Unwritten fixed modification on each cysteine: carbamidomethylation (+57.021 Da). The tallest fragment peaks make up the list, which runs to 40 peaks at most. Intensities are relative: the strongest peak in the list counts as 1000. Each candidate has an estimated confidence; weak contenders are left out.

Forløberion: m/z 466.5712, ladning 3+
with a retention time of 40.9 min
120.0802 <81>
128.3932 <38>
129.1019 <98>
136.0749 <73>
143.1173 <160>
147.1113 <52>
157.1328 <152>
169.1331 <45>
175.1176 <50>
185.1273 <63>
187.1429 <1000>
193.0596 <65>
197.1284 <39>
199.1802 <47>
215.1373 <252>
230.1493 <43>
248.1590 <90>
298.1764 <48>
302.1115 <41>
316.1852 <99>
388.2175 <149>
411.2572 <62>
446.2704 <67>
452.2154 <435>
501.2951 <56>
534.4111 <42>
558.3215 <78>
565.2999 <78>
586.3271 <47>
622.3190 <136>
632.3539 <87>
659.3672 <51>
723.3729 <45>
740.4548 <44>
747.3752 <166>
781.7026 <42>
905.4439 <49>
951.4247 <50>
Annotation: y1-18 at 129.1019, y1 at 147.1113, a2 at 187.1429, b2-18 at 197.1284, b2 at 215.1373, y2-18 at 230.1493, y2 at 248.1590, b3-18 at 298.1764, b3 at 316.1852, y4-64 at 388.2175, b4-18 at 411.2572, y4 at 452.2154, y6-64 at 558.3215, y5 at 565.2999, y6 at 622.3190, y7-64 at 659.3672, y7 at 723.3729, y9-18 at 951.4247
First choice: TLTIMDTGIGM(ox)TK
Assignment confidence: very high
Alternatives: -
PTMs: oxidation on M11
Error: -1.7 ppm
Share of listed intensity explained: 66%
Protein match: Heat shock protein 90 (hsp-90, Q18688)
Residues: 76-88
Organism: Caenorhabditis elegans
Measured neutral mass: 1396.692 Da

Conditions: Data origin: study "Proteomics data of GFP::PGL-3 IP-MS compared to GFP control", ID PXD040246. The sample was obtained from Caenorhabditis elegans. Sample conditions: material: embryos; treatment: heat stress (26 °C); extract: GFP-Trap immunoprecipitation. The protease used was trypsin. The peptide ions were fragmented by HCD; the mass spectrometer was Orbitrap Exploris 480.